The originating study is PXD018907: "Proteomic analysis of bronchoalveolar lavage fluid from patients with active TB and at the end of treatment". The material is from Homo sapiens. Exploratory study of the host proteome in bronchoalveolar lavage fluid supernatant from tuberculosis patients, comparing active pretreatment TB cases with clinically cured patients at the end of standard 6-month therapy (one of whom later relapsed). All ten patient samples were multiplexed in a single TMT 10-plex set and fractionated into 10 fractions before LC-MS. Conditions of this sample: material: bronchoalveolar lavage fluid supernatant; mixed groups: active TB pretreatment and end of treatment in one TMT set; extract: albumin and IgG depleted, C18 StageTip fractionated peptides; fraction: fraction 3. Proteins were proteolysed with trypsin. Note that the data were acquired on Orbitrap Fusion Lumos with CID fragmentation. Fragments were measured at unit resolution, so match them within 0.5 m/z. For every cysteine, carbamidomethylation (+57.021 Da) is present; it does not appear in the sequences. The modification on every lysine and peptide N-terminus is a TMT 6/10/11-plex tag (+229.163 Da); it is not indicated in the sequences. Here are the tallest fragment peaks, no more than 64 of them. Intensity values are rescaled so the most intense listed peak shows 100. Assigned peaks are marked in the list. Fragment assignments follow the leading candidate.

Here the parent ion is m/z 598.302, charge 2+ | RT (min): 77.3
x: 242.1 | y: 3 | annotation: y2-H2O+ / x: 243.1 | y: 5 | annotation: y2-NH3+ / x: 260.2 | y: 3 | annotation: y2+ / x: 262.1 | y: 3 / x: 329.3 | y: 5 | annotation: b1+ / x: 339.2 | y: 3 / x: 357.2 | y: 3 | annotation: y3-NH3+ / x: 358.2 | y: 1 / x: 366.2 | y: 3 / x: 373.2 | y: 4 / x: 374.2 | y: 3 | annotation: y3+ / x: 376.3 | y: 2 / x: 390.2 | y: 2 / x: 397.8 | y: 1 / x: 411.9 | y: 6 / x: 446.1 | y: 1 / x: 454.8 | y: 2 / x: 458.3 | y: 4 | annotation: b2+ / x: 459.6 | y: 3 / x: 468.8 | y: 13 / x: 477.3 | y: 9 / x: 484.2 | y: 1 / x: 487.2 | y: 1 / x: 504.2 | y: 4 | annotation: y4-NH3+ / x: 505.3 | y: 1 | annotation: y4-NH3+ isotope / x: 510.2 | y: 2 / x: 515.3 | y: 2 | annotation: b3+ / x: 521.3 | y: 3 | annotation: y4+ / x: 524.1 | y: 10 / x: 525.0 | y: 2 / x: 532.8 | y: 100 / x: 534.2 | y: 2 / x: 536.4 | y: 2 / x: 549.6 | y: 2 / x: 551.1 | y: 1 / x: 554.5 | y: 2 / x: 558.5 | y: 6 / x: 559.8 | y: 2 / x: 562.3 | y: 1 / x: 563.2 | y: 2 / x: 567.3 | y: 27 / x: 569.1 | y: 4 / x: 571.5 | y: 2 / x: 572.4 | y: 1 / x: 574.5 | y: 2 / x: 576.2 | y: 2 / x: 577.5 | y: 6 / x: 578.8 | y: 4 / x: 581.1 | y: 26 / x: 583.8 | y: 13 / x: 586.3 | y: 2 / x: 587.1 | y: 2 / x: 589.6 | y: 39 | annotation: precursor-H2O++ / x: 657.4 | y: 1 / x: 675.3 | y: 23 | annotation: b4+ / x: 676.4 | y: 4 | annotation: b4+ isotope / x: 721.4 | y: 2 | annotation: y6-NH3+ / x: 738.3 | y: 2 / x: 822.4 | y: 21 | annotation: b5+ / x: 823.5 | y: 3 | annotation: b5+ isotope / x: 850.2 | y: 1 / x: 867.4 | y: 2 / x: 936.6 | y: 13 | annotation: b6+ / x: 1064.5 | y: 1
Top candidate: VEGCFNQL [0.99]
Mods: only the fixed ones
Calculated monoisotopic mass: 1194.5906 Da
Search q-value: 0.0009
Source protein: Tetraspanin-1 (TSPAN1, O60635)
Residues: 197-204
Species: Homo sapiens
Cleavage: one end was not made by the enzyme
Residues the ladder does not order: Q7-L8